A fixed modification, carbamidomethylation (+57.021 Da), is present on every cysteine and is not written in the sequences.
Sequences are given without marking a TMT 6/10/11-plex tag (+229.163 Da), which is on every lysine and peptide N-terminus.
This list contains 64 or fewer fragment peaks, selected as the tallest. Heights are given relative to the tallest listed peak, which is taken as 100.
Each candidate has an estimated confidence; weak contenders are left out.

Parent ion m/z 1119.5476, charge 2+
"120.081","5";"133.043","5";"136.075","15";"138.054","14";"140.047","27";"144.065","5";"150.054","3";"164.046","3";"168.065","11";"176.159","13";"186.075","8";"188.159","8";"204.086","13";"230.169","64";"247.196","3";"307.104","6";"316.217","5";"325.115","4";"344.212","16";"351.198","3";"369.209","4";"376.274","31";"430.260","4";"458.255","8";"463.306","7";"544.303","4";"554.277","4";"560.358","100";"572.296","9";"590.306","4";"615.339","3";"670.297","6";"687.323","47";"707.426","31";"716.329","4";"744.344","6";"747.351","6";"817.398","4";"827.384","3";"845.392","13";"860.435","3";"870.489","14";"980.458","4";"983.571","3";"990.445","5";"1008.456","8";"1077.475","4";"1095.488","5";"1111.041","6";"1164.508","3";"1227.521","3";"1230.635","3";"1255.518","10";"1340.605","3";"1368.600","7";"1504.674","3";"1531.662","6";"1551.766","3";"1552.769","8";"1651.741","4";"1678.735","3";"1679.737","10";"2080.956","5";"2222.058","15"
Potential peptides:
#1 NNNDGTYSCIYFPSK 0.99
Modified residues: only the fixed ones; Chemical formula: C93[13C]8H150N22[15N]2O31S; Calculated mass: 2237.0829 Da; Intensity explained: 70%; Bonds covered: 14 of 14; Taxon: Nematostella vectensis; Precursor neutral mass: 2237.081 Da
Peak assignments:
560.358 → y3
230.169 → tag ion
687.323 → b4
707.426 → y4
376.274 → y1
344.212 → b1
136.075 → imm(Y)
870.489 → y5
845.392 → b6
1255.518 → b9
572.296 → b3
458.255 → b2
1008.456 → b7
1368.600 → b10
463.306 → y2
670.297 → b4-NH3
1531.662 → b11
1111.041 → precursor-NH3++
744.344 → b5
1095.488 → b8
133.043 → imm(C(cam))
120.081 → imm(F)
990.445 → b7-H2O
316.217 → a1
817.398 → a6
430.260 → a2
1077.475 → b8-H2O
544.303 → a3
980.458 → a7
1230.635 → y8
1227.521 → a9
1551.766 → y11
827.384 → b6-H2O
1340.605 → a10
983.571 → y6
1678.735 → b12

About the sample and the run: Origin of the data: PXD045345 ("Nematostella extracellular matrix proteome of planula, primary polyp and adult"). Taxonomy: Nematostella vectensis. The sample: material: decellularized mesoglea (extracellular matrix). The proteins were cleaved with trypsin. Instrument = Q Exactive.